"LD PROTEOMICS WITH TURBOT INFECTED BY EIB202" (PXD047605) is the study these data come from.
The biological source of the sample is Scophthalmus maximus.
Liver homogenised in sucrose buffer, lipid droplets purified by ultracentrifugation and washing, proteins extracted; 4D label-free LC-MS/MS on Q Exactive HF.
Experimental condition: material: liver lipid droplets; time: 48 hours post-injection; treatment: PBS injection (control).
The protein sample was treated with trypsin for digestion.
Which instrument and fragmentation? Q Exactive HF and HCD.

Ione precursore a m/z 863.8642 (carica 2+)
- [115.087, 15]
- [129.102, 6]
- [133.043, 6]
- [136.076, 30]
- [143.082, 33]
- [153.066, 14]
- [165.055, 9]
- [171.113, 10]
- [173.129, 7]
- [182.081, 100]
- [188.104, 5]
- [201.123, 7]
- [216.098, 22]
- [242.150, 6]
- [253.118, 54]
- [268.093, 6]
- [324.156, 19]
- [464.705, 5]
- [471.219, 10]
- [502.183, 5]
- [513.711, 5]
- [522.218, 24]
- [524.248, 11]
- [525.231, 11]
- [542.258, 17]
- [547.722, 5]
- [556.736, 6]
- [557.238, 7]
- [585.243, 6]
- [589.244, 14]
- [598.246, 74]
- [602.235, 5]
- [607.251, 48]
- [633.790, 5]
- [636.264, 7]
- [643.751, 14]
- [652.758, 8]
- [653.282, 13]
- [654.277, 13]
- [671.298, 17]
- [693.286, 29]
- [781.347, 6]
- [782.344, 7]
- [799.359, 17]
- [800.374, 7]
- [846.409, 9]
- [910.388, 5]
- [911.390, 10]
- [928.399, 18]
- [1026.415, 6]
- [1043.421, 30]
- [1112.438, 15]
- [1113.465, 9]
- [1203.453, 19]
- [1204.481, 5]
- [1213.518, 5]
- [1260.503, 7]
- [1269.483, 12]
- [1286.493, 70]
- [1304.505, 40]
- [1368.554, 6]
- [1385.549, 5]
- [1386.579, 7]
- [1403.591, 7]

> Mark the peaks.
{"y1 +Y": 182.081, "y2 +A": 253.118, "y3 +A": 324.156, "b2 +NT": 216.098, "b5 +GPT": 471.219, "b6 +A": 542.258, "b7 +E": 671.298, "b8 +Q": 799.359, "b9 +E": 928.399, "b10 +D": 1043.421, "b11 +C(cam)": 1203.453, "b12 +T": 1304.505, "b6-H2O": 524.248, "b6-NH3": 525.231, "b7-H2O": 653.282, "b7-NH3": 654.277, "b8-H2O": 781.347, "b9-H2O": 910.388, "b12-H2O": 1286.493, "a2": 188.104, "internal-AA-CO": 115.087, "internal-AA": 143.082, "internal-VA": 171.113, "internal-TV-CO": 173.129, "internal-TV": 201.123, "internal-VAA": 242.150, "immonium C(cam)": 133.043, "immonium Y": 136.076}

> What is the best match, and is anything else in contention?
{"NTGPTAEQEDC(cam)TVAAY": 0.99}

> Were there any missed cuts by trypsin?
There are none.

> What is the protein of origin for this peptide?
ferroxidase (SMAX5B_022299, A0A2U9C202), residues 864 to 879 (other genes whose proteins hold it: 2).

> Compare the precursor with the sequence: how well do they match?
Error -0.8 ppm vs. calculated m/z 863.8649.

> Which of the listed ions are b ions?
b2, b5, b6, b7, b8, b9, b10, b11 and b12.